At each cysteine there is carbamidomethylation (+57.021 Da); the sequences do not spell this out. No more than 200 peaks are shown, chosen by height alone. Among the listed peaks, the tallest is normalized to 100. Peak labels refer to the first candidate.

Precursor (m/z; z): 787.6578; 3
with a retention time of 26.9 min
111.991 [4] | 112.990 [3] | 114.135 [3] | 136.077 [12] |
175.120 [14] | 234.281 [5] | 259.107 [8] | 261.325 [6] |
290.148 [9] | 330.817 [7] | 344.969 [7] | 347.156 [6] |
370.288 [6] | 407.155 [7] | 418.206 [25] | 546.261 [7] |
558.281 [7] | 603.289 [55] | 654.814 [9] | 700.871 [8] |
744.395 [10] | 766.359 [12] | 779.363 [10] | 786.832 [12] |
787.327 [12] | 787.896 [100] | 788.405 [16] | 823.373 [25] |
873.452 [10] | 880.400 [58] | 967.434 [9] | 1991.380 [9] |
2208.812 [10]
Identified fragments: 175.120 (y1) | 290.148 (y2) | 418.206 (y3) | 546.261 (y4) | 603.289 (y5) | 766.359 (y6) | 823.373 (y7) | 880.400 (y8) | 967.434 (y9) | 259.107 (b4) | 787.327 (prec^3) | 136.077 (imm Y)
Top hit: GGSGGGYGNQDQSGGGGSGGYGQQDR with an M+1 precursor
Conf.: 70%
Lower-ranked matches: GGSGGGYGN[Deamidated]QDQSGGGGSGGYGQQDR, 5%; GGSGGGYGNQDQ[Deamidated]SGGGGSGGYGQQDR, 5%
Taxon: Homo sapiens; Precursor neutral mass: 2359.952 Da (M+1 peak)

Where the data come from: The analysed material came from Homo sapiens. The technique used to fragment the peptides was HCD.